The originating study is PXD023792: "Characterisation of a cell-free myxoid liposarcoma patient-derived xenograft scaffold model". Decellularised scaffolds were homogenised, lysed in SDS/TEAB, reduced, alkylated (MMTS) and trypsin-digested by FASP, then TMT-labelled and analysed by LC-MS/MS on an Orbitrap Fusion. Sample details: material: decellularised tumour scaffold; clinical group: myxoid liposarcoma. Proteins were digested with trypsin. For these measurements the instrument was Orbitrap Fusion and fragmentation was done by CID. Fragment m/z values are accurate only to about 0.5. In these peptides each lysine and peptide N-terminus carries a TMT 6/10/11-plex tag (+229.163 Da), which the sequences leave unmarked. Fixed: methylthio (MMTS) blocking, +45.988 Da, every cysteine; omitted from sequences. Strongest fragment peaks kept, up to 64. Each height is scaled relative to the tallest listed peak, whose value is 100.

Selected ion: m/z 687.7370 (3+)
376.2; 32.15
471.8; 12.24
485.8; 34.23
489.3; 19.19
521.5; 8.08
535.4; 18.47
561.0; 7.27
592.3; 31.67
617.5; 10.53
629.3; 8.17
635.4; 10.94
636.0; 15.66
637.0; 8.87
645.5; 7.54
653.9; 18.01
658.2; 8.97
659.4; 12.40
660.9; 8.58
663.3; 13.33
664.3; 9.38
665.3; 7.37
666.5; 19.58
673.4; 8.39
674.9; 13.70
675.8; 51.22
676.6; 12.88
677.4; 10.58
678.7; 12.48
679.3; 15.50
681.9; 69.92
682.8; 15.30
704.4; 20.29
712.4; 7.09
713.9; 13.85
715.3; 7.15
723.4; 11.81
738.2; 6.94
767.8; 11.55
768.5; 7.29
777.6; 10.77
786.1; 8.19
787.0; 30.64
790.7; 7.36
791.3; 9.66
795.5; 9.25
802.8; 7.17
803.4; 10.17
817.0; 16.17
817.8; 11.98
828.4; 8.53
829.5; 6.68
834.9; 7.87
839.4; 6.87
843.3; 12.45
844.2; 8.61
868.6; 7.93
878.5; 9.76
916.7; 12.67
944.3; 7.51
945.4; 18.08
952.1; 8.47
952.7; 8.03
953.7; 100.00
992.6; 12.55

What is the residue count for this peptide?
12 residues in total.

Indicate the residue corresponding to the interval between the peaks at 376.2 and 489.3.
With a residue mass of 113.1, leucine or isoleucine (L/I) matches the gap of 113.1.

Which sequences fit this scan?
1. YKGYVNSSSQIK, probability 99%

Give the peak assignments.
mz,ion
681.9,precursor-H2O 3+
485.8,b4 2+
376.2,y1
592.3,b6 2+
787.0,b10 2+
704.4,y4
489.3,y2
535.4,b5 2+
636.0,b7 2+
679.3,b8 2+
992.6,y7
617.5,y3
878.5,y6
791.3,y5

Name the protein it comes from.
WD repeat-containing protein 44 (WDR44, Q5JSH3), residues 780 to 791.

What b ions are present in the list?
b4, b5, b6, b7, b8 and b10.